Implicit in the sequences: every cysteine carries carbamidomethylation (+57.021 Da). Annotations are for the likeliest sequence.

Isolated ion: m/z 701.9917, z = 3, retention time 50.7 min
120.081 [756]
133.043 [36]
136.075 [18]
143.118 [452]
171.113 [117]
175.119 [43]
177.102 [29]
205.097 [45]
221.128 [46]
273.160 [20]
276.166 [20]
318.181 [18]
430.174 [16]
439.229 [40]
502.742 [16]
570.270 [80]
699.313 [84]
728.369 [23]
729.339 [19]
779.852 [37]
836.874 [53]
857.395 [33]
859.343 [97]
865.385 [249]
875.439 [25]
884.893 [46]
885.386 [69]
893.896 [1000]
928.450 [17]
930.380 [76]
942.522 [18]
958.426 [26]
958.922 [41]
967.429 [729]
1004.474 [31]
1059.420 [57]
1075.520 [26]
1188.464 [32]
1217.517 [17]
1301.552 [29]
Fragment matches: 175.12 y1+, 276.17 y2+, 439.23 y3+, 570.27 y4+, 699.31 y5+, 859.34 y6+, 430.17 y6++, 930.38 y7+, 1059.42 y8+, 1188.46 y9+, 1301.55 y10+, 779.85 y12++, 836.87 y13++, 865.39 y14++, 893.90 y15++, 967.43 y16++, 171.11 b2+, 318.18 b3+, 884.89 y15-H2O++, 885.39 y15-NH3++, 958.43 y16-H2O++, 958.92 y16-NH3++, 143.12 a2+, 177.10 internal FG-CO, 205.10 internal FG, 120.08 imm(F), 133.04 imm(C(cam)), 136.08 imm(Y)
Leading candidate: GLFGGNTRIEEACEMYTR (confidence 99%)
Monoisotopic mass: 2102.9514 Da
Error: +0.9 ppm
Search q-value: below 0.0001
Order taken from the database: G1-L2, T7-R8

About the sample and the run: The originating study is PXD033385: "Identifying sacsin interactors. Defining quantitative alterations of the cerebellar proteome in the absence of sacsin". The study covers Homo sapiens and Mus musculus. Conditions of this sample: strain: C57BL/6; material: cerebellum; genotype: Sacs knockout; extract: whole tissue lysate (8 M urea); method: Orbitrap Exploris 480. The peptides result from digestion with trypsin. Which fragmentation method? HCD.